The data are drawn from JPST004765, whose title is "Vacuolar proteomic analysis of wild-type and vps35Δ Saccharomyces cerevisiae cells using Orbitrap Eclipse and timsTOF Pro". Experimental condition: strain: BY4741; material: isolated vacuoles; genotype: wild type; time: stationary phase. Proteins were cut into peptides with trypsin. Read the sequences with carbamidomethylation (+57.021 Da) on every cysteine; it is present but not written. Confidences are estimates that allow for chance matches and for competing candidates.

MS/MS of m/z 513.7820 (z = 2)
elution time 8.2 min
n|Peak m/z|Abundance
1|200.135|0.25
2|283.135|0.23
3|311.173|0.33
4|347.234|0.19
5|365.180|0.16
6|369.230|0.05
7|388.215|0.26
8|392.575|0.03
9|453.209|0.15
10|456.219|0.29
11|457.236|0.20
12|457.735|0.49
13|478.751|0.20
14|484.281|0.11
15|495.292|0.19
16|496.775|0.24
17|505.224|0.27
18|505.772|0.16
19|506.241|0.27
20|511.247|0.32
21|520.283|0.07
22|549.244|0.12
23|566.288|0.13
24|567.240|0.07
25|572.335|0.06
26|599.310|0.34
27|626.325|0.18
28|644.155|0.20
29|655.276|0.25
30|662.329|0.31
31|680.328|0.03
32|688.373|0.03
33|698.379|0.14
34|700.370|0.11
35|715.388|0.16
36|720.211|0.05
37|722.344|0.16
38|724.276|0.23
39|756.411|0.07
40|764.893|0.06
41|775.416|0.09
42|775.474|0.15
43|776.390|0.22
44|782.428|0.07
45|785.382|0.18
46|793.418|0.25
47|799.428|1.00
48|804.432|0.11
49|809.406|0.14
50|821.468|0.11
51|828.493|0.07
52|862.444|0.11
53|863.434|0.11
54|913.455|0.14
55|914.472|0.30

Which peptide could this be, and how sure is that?
INTVDHLSK, almost certain, 99%

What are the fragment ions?
y3 = 347.23 | y4 = 484.28 | y5 = 599.31 | y6 = 698.38 | y7 = 799.43 | y8 = 913.46 | y8++ = 457.24 | b6 = 680.33 | b7 = 793.42 | b3-H2O = 311.17 | b6-H2O = 662.33 | b7-H2O = 775.42 | b7-NH3 = 776.39 | b7-H2O++ = 388.22 | b8-H2O = 862.44 | b8-NH3 = 863.43 | a2 = 200.14 | internal TVDH = 453.21